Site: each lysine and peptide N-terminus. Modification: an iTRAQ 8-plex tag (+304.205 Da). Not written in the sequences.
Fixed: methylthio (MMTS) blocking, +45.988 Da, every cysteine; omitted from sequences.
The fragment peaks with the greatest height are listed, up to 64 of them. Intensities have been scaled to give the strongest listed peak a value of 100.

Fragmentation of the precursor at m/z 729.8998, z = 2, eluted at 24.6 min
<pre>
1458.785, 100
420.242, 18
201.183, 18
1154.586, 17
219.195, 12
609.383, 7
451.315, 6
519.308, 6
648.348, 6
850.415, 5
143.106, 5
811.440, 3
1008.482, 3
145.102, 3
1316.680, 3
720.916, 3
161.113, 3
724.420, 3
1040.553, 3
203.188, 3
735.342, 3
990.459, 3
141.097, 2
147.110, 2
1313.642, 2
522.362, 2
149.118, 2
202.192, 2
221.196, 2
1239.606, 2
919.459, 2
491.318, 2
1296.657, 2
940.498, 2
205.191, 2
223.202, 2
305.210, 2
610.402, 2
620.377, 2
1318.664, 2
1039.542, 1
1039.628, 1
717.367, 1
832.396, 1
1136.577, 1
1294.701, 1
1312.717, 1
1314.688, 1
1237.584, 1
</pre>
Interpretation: DVESDSAK [firm]
Modified residues: only the fixed ones
Molecular formula: C47[13C]14H103N15[15N]2O23
Precursor error: +1.9 ppm
Share of listed intensity explained: 61%
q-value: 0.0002
From protein: Protein disulfide-isomerase (P4HB, P07237)
Observed mass: 1457.785 Da
Residues whose order the peaks leave open: none
Peaks accounted for:
mz,ion
420.242,b1
451.315,y1
491.318,a2
519.308,b2
522.362,y2
609.383,y3
648.348,b3
717.367,b4-H2O
724.420,y4
811.440,y5
832.396,b5-H2O
850.415,b5
940.498,y6
990.459,b7-H2O
1008.482,b7
1039.542,y7
1458.785,p

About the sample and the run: The sample derives from Homo sapiens. Conditions of this sample: strain: Calu-3; material: cells. The digestion used trypsin. Measured on TripleTOF 5600.